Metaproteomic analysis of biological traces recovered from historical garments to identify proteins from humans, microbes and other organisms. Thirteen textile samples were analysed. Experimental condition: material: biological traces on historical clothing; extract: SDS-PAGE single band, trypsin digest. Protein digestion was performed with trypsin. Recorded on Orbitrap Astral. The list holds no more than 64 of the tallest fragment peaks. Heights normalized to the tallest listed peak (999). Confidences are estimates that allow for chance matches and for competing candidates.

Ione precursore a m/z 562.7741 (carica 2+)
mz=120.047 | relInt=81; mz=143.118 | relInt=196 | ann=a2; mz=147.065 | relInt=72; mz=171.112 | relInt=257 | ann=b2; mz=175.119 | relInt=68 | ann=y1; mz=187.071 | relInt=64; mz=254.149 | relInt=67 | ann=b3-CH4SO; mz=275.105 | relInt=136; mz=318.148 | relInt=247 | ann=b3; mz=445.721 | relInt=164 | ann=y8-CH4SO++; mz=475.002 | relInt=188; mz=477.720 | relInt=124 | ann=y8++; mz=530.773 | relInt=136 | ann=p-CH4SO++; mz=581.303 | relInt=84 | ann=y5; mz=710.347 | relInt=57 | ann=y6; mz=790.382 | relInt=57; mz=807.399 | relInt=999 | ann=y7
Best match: AVM(ox)PESTFAR
Confidence: very strong
Other contenders: none
Modified residues: oxidation on M3
Formula: C48H77N13O16S
Monoisotopic mass: 1123.5332 Da
Precursor mass error: +0.4 ppm
Intensity explained: 80%
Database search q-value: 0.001
Measured neutral mass: 1123.534 Da